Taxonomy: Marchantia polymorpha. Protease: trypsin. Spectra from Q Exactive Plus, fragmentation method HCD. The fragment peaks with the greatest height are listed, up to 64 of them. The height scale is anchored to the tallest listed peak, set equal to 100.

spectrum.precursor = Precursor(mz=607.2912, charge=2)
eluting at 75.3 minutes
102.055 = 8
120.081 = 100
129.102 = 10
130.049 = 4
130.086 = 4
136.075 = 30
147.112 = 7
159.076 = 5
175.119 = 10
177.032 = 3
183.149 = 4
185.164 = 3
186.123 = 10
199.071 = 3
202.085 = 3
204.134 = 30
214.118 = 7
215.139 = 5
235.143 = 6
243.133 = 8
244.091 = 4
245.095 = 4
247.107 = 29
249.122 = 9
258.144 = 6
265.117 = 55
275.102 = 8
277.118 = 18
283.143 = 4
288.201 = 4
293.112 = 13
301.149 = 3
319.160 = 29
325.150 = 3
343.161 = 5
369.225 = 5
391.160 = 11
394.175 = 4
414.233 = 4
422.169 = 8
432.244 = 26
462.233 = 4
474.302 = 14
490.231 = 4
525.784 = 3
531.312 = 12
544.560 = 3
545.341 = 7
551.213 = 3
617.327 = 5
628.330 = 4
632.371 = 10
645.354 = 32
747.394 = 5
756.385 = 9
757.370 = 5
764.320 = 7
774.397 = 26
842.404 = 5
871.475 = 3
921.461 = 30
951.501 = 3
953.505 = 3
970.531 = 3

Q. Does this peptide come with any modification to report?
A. No, none to report.

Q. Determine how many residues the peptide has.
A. It has 10 residues.

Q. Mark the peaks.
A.
a1	102.055
F immonium	120.081
y1-H2O	129.102
y1-NH3	130.086
Y immonium	136.075
y1	147.112
y2-H2O	186.123
y2	204.134
int NV	214.118
int EN	244.091
int FE-CO	249.122
a2	265.117
b2-H2O	275.102
int FE	277.118
b2	293.112
y3-H2O	301.149
y3	319.160
int ENV-H2O	325.150
int ENV	343.161
int FEN	391.160
y4-H2O	414.233
b3-H2O	422.169
y4	432.244
int FENV	490.231
y5	531.312
b4-H2O	551.213
y6-NH3	628.330
y6	645.354
y7-H2O	756.385
y7-NH3	757.370
b6-H2O	764.320
y7	774.397
y8	921.461

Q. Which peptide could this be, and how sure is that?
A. EYFENVLDGK [0.99]

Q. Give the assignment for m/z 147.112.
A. That peak, m/z 147.112, is y1: the last residue (K), charge 1+.

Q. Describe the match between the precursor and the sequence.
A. +1.3 ppm, based on a calculated m/z of 607.2904.

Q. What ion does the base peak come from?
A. m/z 120.081 is assigned as F immonium, that is, the immonium ion of phenylalanine.

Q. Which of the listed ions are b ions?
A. b2.